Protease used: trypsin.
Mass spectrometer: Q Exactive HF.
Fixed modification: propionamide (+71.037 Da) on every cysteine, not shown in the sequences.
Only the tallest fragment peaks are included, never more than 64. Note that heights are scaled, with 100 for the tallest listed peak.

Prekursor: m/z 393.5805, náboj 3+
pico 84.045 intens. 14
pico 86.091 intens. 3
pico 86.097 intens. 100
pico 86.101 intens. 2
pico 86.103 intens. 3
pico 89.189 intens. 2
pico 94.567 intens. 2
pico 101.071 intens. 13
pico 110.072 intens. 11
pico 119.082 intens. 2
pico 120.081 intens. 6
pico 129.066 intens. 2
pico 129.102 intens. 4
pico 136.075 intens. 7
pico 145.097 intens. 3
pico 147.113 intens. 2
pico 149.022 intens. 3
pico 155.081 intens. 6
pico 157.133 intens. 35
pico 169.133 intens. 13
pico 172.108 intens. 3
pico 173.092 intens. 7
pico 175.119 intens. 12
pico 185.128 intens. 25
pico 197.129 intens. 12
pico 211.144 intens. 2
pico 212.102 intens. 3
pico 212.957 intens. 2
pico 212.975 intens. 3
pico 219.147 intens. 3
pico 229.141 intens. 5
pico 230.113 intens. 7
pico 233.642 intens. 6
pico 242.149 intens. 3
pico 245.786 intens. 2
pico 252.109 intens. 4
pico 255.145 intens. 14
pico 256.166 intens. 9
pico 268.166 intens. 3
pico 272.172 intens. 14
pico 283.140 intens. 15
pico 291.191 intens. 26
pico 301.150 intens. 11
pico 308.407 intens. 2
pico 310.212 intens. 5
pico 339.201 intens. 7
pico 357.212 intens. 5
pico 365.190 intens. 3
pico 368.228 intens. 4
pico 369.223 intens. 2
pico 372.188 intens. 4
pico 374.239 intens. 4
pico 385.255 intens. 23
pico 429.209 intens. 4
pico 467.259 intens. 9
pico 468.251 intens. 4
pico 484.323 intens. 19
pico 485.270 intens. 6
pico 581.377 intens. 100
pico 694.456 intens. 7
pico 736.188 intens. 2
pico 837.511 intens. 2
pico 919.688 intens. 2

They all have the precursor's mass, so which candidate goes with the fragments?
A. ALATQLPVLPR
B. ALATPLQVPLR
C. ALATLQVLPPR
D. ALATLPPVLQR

A: ALATQLPVLPR.

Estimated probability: 0.99
Peaks accounted for: 84.045 (Imm-Q-NH3), 86.097 (Imm-L/I), 101.071 (Imm-Q), 145.097 (internal AT-CO), 155.081 (internal AT-H2O), 157.133 (a2+), 169.133 (internal PV-CO), 173.092 (internal AT), 175.119 (y1+), 185.128 (b2+), 197.129 (internal PV), 211.144 (internal LP), 212.102 (internal TQ-H2O), 230.113 (internal TQ), 242.149 (internal QL), 255.145 (y2-NH3+), 256.166 (b3+), 272.172 (y2+), 283.140 (internal ATQ-H2O), 291.191 (y5++), 301.150 (internal ATQ), 310.212 (internal LPV), 339.201 (b4-H2O+), 357.212 (b4+), 368.228 (y3-NH3+), 385.255 (y3+), 467.259 (b5-H2O+), 484.323 (y4+), 485.270 (b5+), 581.377 (y5+), 694.456 (y6+)